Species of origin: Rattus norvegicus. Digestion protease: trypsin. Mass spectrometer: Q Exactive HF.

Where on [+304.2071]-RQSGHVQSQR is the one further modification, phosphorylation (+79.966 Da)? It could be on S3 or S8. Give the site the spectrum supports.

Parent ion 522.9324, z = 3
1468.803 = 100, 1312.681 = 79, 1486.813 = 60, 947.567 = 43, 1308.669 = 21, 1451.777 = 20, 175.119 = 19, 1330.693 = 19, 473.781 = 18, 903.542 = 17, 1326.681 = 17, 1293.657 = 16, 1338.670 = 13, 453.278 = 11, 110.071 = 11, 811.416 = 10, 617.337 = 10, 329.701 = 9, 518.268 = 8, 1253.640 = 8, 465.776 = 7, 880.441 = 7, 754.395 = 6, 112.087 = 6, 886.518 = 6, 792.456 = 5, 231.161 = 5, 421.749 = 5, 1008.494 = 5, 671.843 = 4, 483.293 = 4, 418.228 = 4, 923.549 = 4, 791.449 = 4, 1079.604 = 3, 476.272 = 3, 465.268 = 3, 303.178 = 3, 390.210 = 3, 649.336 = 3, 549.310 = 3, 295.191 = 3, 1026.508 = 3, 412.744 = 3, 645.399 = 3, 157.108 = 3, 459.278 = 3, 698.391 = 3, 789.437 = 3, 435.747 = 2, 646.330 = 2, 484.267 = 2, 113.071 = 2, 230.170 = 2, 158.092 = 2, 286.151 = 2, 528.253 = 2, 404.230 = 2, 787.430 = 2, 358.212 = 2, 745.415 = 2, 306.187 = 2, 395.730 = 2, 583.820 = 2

The peptide is [+304.2071]-RQS[+79.9663]GHVQSQR; the site is S3. The modification must be on S3, not on S8, to fit y(4) at 518.268, y(5) at 617.337 and y(7) at 811.416.

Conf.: 99%
Annotated peaks:
110.071,immonium H
112.087,immonium R-NH3
157.108,y(1)-H2O
158.092,y(1)-NH3
175.119,y(1)
231.161,b(1)^2
286.151,y(2)-NH3
295.191,b(2)^2
303.178,y(2)
329.701,b(3)-H3PO4^2
358.212,b(4)-H3PO4^2
390.210,y(3)
476.272,b(6)-H3PO4^2
518.268,y(4)
583.820,b(8)-H3PO4^2
617.337,y(5)
754.395,y(6)
811.416,y(7)
880.441,y(8)-H3PO4
1008.494,y(9)-H3PO4
1079.604,b(7)-H3PO4